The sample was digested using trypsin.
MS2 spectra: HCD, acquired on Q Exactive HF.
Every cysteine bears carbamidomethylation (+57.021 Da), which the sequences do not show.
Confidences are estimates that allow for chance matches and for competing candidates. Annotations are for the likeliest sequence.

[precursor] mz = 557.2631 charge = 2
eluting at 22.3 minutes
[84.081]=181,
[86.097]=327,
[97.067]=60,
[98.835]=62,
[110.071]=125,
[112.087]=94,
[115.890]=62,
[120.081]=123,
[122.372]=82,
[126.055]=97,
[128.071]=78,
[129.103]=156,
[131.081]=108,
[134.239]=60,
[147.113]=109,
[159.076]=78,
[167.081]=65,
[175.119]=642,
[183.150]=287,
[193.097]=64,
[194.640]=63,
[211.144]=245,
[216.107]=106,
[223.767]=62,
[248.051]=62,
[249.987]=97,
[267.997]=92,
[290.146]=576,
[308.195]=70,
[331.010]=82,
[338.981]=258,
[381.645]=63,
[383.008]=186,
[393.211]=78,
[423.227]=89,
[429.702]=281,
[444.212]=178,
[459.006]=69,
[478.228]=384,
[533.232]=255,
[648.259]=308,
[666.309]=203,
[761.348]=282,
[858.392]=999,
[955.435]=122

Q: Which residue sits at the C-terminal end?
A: The residue is arginine (R).

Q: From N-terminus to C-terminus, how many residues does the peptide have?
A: Peptide length = 10 residues.

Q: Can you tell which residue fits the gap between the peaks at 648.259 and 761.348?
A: That is a gap of 113.089, so it matches leucine or isoleucine (L/I) (residue mass 113.084).

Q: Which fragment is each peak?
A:
175.119 y1+
290.146 y2+
533.232 y4+
648.259 y5+
761.348 y6+
858.392 y7+
429.702 y7++
478.228 y8++
159.076 b2+
131.081 a2+
183.150 int. PL-CO
211.144 int. PL
308.195 int. PPL
423.227 int. PPLD
666.309 int. PPLDQD
86.097 imm(L/I)
112.087 imm(R-NH3)

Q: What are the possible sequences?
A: ASPPLDQDDR
Confidence: 0.99

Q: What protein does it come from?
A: Tight junction protein 2 (TJP2, Q9UDY2), residues 129 to 138.